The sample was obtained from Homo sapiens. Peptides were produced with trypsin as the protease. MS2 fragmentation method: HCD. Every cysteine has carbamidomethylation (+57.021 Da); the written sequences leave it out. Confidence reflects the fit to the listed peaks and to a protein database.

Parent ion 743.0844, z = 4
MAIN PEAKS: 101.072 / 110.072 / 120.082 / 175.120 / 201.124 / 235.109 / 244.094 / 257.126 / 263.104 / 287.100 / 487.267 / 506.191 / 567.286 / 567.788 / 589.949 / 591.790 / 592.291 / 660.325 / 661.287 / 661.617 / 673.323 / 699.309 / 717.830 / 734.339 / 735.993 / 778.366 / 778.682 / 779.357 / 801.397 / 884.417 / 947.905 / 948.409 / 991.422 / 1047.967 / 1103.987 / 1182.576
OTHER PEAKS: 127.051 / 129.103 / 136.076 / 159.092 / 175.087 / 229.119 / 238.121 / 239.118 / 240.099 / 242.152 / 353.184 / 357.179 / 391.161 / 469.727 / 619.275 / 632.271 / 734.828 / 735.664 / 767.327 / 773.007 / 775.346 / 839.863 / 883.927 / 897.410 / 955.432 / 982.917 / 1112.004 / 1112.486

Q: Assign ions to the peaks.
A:
- a2, 235.109
- y18^2, 991.422
- imm F, 120.082
- int(QD), 244.094
- b4, 506.191
- imm Q, 101.072
- y17^2 isotope, 948.409
- b2, 263.104
- y7, 673.323
- int(LS), 201.124
- y18^3 isotope, 661.617
- y19^2, 1047.967
- y11^2 isotope, 592.291
- y12^2, 660.325
- y11^2, 591.790
- y13^2, 717.830
- imm H, 110.072
- y5, 487.267
- y1, 175.120
- y17^2, 947.905
- y11, 1182.576
- y18^3, 661.287
- int(QQ), 257.126
- y8, 801.397
- int(QDI), 357.179
- b3, 391.161
- int(IQ), 242.152
- y14^2, 775.346
- y15^2, 839.863
- y20^2, 1112.004
- y17^3, 632.271
- int(DI), 229.119
- y9^2, 469.727
- y18-17^2, 982.917
- b5, 619.275

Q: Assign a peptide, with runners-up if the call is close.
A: DFQDIQQLSSEEN[+0.9840]DHPFHQGEGPGTR (99%)

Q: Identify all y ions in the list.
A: y1, y5, y7, y8, y9, y11, y12, y13, y14, y15, y17, y18, y19 and y20.

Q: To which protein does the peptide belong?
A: Asialoglycoprotein receptor 2 (ASGR2, P07307), residues 4 to 29.